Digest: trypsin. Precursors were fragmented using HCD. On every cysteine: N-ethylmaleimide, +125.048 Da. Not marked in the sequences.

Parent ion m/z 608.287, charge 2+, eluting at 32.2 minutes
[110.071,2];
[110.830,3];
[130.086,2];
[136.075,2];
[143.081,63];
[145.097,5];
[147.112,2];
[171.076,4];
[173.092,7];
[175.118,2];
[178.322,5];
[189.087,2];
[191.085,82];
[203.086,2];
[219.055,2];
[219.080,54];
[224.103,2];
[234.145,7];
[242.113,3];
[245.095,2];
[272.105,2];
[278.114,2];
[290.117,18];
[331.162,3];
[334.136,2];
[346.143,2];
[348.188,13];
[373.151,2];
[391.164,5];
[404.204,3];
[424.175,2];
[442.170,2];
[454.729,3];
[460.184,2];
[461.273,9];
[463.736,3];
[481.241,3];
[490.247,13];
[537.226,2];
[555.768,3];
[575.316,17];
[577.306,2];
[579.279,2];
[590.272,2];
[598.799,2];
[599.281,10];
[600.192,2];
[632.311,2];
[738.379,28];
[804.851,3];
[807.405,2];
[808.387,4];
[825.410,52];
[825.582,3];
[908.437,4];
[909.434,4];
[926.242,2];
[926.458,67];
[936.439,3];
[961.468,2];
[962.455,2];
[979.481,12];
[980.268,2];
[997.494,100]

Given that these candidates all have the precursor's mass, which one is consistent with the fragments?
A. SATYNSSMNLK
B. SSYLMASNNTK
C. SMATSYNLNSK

Which one? C, SMATSYNLNSK. Matched b and y ions by option: 2 for A, 1 for B and 13 for C.

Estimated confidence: near certain
Explained peaks: 147.112 y1 +K | 234.145 y2 +S | 348.188 y3 +N | 461.273 y4 +L | 575.316 y5 +N | 738.379 y6 +Y | 825.410 y7 +S | 926.458 y8 +T | 463.736 y8²⁺ | 997.494 y9 +A | 219.080 b2 +SM | 290.117 b3 +A | 391.164 b4 +T | 130.086 y1-NH3 | 331.162 y3-NH3 | 807.405 y7-H2O | 808.387 y7-NH3 | 404.204 y7-H2O²⁺ | 909.434 y8-NH3 | 454.729 y8-H2O²⁺ | 979.481 y9-H2O | 490.247 y9-H2O²⁺ | 555.768 y10-H2O²⁺ | 272.105 b3-H2O | 373.151 b4-H2O | 460.184 b5-H2O | 191.085 a2 | 599.281 precursor-H2O²⁺ | 145.097 int(AT-CO) | 171.076 int(TS-H2O) | 173.092 int(AT) | 189.087 int(TS) | 203.086 int(MA) | 278.114 int(YN) | 136.075 Y immonium